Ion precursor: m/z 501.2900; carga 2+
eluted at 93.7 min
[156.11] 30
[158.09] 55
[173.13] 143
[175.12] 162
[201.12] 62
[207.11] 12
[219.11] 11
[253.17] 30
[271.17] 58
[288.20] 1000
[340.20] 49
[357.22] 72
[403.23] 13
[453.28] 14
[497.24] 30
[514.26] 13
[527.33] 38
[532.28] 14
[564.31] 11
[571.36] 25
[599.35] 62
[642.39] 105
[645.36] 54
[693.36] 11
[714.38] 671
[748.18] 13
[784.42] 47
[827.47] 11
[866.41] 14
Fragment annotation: 175.12 -> y1, 288.20 -> y2, 403.23 -> y3, 645.36 -> y5, 201.12 -> b2, 357.22 -> b3, 599.35 -> b5, 714.38 -> b6, 827.47 -> b7, 158.09 -> y1-NH3, 271.17 -> y2-NH3, 514.26 -> y4-H2O, 784.42 -> y6-NH3, 340.20 -> b3-NH3, 453.28 -> b4-NH3, 173.13 -> a2, 571.36 -> a5
Peptide call: SLRLEDLR
Certainty: good
Alternatives: -
Modifications: none; Intensity explained: 89%; Measured neutral mass: 1000.565 Da

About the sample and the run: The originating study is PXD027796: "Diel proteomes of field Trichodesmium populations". Hand-picked colonies rinsed in filtered seawater, collected on 0.2 µm filters and flash frozen; SDS protein extraction, tube-gel trypsin digestion; 4 h C18 nanoLC gradient on a Q Exactive HF, MS1 m/z 380-1280, data-dependent acquisition. Sample conditions: organism: Trichodesmium; material: colonies of mixed morphology; setting: open ocean surface, subtropical Atlantic; extract: SDS protein extract, tryptic digest. The digesting enzyme was trypsin. Run on Q Exactive HF.